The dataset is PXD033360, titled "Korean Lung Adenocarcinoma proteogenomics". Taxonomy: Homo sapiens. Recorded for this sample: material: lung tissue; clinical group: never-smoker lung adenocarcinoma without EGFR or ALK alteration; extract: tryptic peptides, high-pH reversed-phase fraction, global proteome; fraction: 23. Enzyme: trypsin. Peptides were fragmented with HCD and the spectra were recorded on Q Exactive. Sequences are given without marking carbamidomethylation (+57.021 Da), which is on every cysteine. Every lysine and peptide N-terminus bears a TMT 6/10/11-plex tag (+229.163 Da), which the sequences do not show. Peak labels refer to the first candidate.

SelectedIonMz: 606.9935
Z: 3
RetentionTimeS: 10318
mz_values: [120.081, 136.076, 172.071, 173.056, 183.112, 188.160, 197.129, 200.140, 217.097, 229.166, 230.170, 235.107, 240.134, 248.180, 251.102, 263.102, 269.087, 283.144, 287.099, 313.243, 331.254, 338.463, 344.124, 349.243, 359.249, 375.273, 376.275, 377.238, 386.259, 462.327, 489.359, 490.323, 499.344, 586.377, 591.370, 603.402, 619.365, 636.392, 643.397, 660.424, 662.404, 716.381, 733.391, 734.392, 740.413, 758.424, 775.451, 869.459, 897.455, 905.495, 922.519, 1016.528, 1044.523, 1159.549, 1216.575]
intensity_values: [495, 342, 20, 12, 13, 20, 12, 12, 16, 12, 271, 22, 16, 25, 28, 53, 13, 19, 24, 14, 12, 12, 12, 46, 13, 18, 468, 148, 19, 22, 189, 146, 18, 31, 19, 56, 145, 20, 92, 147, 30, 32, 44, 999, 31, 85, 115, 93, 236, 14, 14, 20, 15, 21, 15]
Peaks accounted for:
376.275 → y1+ +K
489.359 → y2+ +L
603.402 → y3+ +N
660.424 → y4+ +G
775.451 → y5+ +D
922.519 → y6+ +F
377.238 → b1+ +F
490.323 → b2+ +L
619.365 → b3+ +Q[Deamidated]
734.392 → b4+ +D
897.455 → b5+ +Y
1044.523 → b6+ +F
1159.549 → b7+ +D
1216.575 → b8+ +G
359.249 → y1-NH3+
586.377 → y3-NH3+
643.397 → y4-NH3+
758.424 → y5-NH3+
905.495 → y6-NH3+
716.381 → b4-H2O+
349.243 → a1+
462.327 → a2+
591.370 → a3+
869.459 → a5+
1016.528 → a6+
172.071 → GN internal
173.056 → DG internal
235.107 → FD-CO internal
263.102 → FD internal
287.099 → DGN internal
120.081 → imm F
136.076 → imm Y
230.170 → whole tag
Sequences that fit: {"FLQ[Deamidated]DYFDGNLK": "99%"}
Modified residues: deamidation on Q3; Elemental formula: C80[13C]8H129N15[15N]2O24; Precursor error: -1.0 ppm; Intensity explained: 91%; Observed mass: 1817.959 Da